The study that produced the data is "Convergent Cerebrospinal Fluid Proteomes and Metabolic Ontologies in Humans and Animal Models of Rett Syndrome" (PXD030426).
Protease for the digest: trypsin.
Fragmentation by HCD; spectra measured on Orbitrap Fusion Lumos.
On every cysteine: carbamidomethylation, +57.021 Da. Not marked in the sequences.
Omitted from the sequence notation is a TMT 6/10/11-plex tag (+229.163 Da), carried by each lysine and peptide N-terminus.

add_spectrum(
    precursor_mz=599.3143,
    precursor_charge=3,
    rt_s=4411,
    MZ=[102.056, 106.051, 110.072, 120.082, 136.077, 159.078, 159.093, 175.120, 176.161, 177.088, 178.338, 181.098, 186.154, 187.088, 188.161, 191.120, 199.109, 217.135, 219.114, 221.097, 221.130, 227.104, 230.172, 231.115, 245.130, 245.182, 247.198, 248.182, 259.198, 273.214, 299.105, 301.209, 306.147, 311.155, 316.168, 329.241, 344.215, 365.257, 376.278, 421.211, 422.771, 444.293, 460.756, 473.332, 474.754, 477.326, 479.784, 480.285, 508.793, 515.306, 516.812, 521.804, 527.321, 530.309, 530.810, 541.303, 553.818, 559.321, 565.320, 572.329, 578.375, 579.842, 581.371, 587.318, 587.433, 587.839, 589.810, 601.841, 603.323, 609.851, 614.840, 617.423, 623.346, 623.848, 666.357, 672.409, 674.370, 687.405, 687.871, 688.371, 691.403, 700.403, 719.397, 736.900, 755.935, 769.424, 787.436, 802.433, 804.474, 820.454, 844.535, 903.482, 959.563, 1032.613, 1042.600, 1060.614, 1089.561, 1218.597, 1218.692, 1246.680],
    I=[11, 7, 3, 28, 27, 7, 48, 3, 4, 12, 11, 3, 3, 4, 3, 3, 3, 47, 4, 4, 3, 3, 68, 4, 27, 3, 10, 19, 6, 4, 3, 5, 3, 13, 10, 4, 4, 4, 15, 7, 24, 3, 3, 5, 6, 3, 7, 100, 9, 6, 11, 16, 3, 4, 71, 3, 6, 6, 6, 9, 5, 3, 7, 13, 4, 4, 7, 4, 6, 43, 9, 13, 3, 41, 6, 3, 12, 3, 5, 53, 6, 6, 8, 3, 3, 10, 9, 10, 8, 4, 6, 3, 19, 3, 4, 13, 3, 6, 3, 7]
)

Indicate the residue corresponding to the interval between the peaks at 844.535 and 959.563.
Measured gap 115.028 versus residue mass 115.027: a match to aspartate (D).

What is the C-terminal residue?
That is serine (S).

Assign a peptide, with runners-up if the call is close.
#1 KAADDTWEPFAS: 99%

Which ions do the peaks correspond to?
  106.051 y1
  177.088 y2
  421.211 y4
  587.433 b1
  365.257 b3²⁺
  844.535 b4
  422.771 b4²⁺
  959.563 b5
  480.285 b5²⁺
  1060.614 b6
  530.810 b6²⁺
  1246.680 b7
  623.848 b7²⁺
  688.371 b8²⁺
  736.900 b9²⁺
  159.078 y2-H2O
  306.147 y3-H2O
  1042.600 b6-H2O
  521.804 b6-H2O²⁺
  614.840 b7-H2O²⁺
  1032.613 a6
  1218.692 a7
  191.120 int. FA-CO
  199.109 int. EP-CO
  217.135 int. PF-CO
  219.114 int. FA
  227.104 int. EP
  245.130 int. PF
  316.168 int. PFA
  102.056 E immonium
  120.082 F immonium
  159.093 W immonium
  230.172 intact tag

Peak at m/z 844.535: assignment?
Ion b4 is the peak at m/z 844.535: the first 4 residues (KAAD), charge 1+.